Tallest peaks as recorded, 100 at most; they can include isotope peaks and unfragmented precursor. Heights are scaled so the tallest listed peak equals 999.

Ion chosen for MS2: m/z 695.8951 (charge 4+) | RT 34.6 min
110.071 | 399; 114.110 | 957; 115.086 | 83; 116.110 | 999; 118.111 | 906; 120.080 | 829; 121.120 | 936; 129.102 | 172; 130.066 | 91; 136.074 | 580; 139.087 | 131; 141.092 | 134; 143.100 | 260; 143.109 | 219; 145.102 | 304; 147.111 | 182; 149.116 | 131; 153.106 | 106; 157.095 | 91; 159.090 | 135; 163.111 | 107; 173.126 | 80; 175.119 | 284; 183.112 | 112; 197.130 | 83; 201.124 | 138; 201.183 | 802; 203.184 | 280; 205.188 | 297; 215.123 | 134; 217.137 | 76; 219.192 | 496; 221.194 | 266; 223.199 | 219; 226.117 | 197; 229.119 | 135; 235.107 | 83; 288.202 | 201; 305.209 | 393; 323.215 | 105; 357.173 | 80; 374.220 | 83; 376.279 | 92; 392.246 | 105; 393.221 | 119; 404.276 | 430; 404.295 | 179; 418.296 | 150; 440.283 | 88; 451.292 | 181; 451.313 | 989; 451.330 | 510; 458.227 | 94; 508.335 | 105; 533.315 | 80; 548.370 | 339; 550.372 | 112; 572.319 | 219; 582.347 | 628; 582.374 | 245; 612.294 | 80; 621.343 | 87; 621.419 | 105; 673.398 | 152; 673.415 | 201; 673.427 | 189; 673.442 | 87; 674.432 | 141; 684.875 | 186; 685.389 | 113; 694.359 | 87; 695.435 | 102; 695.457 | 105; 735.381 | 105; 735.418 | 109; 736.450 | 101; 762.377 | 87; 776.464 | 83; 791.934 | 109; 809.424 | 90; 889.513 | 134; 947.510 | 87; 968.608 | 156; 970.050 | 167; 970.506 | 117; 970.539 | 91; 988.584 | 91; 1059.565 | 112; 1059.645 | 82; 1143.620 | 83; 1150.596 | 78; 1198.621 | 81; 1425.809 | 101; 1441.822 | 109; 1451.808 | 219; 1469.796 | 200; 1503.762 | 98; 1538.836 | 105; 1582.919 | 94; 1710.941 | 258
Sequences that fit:
1. (itraq8)-VQTERPQPQTLQLDFLMK(itraq8) [90%]
Error: -0.1 ppm
Matched intensity: 36%
Species: Felis catus
Measured neutral mass: 2779.551 Da
Residues whose order the peaks leave open: Q2-Q7, P8-Q9, L13-D14, F15-L16
Assignments:
451.313,y1
582.347,y2
404.276,b1
1143.620,b7
572.319,b7²⁺
684.875,b9²⁺
1469.796,b10
735.418,b10²⁺
791.934,b11²⁺
1710.941,b12
970.050,b14²⁺
1451.808,b10-H2O
376.279,a1
305.209,cleaved tag
114.110,reporter ion
116.110,reporter ion
118.111,reporter ion
121.120,reporter ion

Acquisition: Sample: Felis catus. The sample: time: 7 days post-infection. The proteins underwent trypsin digestion. Data acquired on TripleTOF 5600.